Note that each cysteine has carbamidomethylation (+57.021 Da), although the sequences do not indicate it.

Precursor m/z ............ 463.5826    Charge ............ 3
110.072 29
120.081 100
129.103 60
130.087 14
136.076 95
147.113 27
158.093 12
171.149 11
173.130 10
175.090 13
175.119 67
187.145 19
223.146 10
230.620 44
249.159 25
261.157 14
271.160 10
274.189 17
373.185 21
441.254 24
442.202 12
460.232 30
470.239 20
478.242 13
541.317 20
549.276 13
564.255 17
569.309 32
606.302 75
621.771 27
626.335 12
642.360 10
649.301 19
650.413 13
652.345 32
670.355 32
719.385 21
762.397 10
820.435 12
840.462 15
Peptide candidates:
* SREPVTLGAW[+15.9949]TR - 75%
Neutral mass: 1387.726 Da
Peaks accounted for:
175.119  y1
478.242  y3
549.276  y4
606.302  y5
719.385  y6
820.435  y7
373.185  b3
470.239  b4
569.309  b5
670.355  b6
840.462  b8
158.093  y1-NH3
460.232  y3-H2O
230.620  y3-H2O²⁺
652.345  b6-H2O
642.360  a6

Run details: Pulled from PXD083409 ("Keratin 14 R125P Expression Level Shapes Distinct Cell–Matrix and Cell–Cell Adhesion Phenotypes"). The material is from Homo sapiens. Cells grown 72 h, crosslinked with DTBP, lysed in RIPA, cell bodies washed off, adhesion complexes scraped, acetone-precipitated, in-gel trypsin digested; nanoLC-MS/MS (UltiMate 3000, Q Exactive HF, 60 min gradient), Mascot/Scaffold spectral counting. Experimental condition: material: integrin adhesion complexes from keratinocytes; time: 72 h culture; extract: DTBP-crosslinked integrin adhesion complex isolation, in-gel trypsin digestion. Digest: trypsin. What were the spectra measured on? Q Exactive HF.